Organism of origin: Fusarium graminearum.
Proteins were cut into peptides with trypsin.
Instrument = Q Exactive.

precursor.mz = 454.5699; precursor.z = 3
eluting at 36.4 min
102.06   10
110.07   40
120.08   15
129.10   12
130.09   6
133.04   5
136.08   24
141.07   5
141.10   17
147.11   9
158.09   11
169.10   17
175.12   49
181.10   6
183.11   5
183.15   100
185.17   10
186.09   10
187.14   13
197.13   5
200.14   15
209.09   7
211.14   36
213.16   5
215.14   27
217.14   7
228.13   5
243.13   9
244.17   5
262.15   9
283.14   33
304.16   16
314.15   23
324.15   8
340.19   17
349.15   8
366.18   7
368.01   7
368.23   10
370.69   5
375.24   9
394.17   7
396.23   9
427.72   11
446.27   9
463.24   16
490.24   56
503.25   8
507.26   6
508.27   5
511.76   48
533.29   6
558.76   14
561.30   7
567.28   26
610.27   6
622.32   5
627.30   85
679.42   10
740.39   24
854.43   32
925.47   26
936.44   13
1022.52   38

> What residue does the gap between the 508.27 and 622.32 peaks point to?
The peaks are 114.05 apart, matching asparagine (N) with residue mass 114.04.

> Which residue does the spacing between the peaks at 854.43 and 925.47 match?
A difference of 71.04 is observed; it matches alanine (A), residue mass 71.04.

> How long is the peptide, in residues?
Length: 11 residues.

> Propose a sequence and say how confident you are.
- PLEPANIHWER (prob. 0.99)

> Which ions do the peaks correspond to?
175.12 y1
304.16 y2
490.24 y3
627.30 y4
314.15 y4++
740.39 y5
370.69 y5++
854.43 y6
427.72 y6++
925.47 y7
463.24 y7++
1022.52 y8
511.76 y8++
211.14 b2
340.19 b3
508.27 b5
622.32 b6
158.09 y1-NH3
610.27 y4-NH3
503.25 y8-NH3++
567.28 y9-H2O++
183.15 a2
141.10 int. PA-CO
169.10 int. PA
186.09 int. AN
200.14 int. NI-CO
215.14 int. LE-CO
228.13 int. NI
243.13 int. LE
283.14 int. PAN
324.15 int. HW
396.23 int. PANI
533.29 int. PANIH
102.06 imm(E)
110.07 imm(H)

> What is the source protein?
Sterol 14-alpha demethylase CYP51A (CYP51B, I1RBR4, Gibberella zeae), residues 514 to 524.

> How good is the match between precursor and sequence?
Calc. m/z 454.5702, error -0.7 ppm.